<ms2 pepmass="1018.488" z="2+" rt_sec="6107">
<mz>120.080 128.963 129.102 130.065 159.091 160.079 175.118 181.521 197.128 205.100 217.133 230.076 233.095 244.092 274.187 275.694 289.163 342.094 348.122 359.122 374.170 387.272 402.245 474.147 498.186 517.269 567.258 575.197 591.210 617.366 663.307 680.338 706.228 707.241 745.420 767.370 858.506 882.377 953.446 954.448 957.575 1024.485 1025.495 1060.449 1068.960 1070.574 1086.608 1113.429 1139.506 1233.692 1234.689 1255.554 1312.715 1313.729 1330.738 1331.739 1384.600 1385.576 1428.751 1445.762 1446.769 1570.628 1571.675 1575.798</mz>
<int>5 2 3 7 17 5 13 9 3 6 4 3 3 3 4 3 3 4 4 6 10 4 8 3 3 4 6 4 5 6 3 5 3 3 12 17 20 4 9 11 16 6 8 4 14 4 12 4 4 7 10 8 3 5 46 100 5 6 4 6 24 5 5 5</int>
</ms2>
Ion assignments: 175.118: y1 +R | 274.187: y2 +V | 387.272: y3 +I | 617.366: y5 +TE | 745.420: y6 +Q | 858.506: y7 +L | 957.575: y8 +V | 1086.608: y9 +E | 1233.692: y10 +F | 1330.738: y11 +P | 1445.762: y12 +D | 233.095: b2 +MT | 348.122: b3 +D | 591.210: b5 +NE | 706.228: b6 +D | 1312.715: y11-18 | 1428.751: y12-17 | 205.100: a2 | 359.122: int. DNE | 374.170: int. PFE | 474.147: int. DNED | 120.080: Imm-F | 1234.689: y10 isotope | 1313.729: y11-18 isotope
Proposed sequence: MTDNEDPFEVLQTEIVR, very strong, 99%
Modified residues: none; Monoisotopic mass: 2034.9568 Da; Source protein: Uncharacterized protein (TGME49_260520, S8F4B9); Location: 234-250; Residues the ladder does not order: M1-T2, N4-E5, T13-E14

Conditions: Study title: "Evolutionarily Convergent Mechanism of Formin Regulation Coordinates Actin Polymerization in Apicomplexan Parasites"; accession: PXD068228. Species of origin: Toxoplasma gondii ME49. Conditions of this sample: strain: ME49; extract: in-gel tryptic digest. Protease: trypsin. Instrument for these spectra: Orbitrap Eclipse.